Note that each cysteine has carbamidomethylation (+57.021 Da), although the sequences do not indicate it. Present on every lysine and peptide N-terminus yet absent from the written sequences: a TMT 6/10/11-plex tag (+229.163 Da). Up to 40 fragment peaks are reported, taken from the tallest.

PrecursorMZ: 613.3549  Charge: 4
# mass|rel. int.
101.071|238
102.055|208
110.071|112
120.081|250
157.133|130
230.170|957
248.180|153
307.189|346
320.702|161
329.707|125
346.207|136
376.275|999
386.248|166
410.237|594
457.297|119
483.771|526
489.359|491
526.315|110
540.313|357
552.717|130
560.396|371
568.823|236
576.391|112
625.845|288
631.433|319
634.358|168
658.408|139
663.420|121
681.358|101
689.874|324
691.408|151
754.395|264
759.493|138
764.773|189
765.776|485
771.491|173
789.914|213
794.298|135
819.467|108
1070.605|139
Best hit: AVGPHQFLGNQEAIQAAIK
Confidence: 0.99
Other possibilities: none
Modified residues: only the fixed ones; Molecular formula: C105[13C]8H182N28[15N]2O30; Monoisotopic mass: 2449.3847 Da; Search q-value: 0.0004; Protein match: Bisphosphoglycerate mutase (Bpgm, P15327); Position in protein: 228-246; Neutral mass: 2449.390 Da
What each peak is:
376.275: y_1
230.170: whole tag
410.237: b_6²⁺
483.771: b_7²⁺
489.359: y_2
560.396: y_3
540.313: b_8²⁺
689.874: b_11²⁺
631.433: y_4
625.845: b_10²⁺
754.395: b_12²⁺
120.081: F immonium
101.071: Q immonium
568.823: b_9²⁺
789.914: b_13²⁺
102.055: E immonium
691.408: b_5
759.493: y_5
346.207: b_5²⁺
457.297: b_3
110.071: H immonium
819.467: b_6
681.358: b_11-NH3²⁺

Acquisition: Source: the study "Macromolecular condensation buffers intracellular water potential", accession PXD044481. The sample was sourced from Mus musculus. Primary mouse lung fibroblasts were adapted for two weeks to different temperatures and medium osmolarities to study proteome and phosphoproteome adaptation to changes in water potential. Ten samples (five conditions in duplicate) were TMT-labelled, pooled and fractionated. Experimental condition: material: primary lung fibroblasts; tmt channels: control, hypoosmotic, hyperosmotic, low temperature, high temperature (duplicates) mixed in one run. Proteins were subjected to digestion with trypsin. Fragmentation was carried out by HCD, with Q Exactive as the instrument.